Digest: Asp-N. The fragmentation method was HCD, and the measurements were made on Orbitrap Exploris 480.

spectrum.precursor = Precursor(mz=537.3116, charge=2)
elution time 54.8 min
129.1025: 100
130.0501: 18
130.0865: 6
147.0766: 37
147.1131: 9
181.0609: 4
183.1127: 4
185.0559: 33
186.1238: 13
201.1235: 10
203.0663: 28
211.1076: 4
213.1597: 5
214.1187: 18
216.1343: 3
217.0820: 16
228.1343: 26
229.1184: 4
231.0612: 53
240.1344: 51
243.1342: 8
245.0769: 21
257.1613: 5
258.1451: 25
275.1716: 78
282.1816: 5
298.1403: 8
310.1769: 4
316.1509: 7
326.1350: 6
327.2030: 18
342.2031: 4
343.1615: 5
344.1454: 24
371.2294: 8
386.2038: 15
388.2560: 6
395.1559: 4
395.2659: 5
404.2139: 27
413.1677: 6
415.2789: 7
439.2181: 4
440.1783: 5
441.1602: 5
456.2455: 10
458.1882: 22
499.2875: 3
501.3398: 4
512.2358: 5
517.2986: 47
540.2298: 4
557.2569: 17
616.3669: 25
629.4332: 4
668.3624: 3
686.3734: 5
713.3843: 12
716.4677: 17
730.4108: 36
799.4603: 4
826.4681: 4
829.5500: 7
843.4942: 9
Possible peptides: {"DELSKIIQK": 0.99}
Modifications: none
Termini: one end was not made by the enzyme
Order not fixed by the main ion series: D1-E2
Labelled peaks: 129.1025 (y1-H2O) | 130.0865 (y1-NH3) | 147.1131 (y1) | 217.0820 (a2) | 245.0769 (b2) | 257.1613 (y2-H2O) | 258.1451 (y2-NH3) | 275.1716 (y2) | 371.2294 (y3-NH3) | 388.2560 (y3) | 415.2789 (y7²⁺) | 501.3398 (y4) | 629.4332 (y5) | 668.3624 (b6-H2O) | 686.3734 (b6) | 716.4677 (y6) | 799.4603 (b7) | 829.5500 (y7)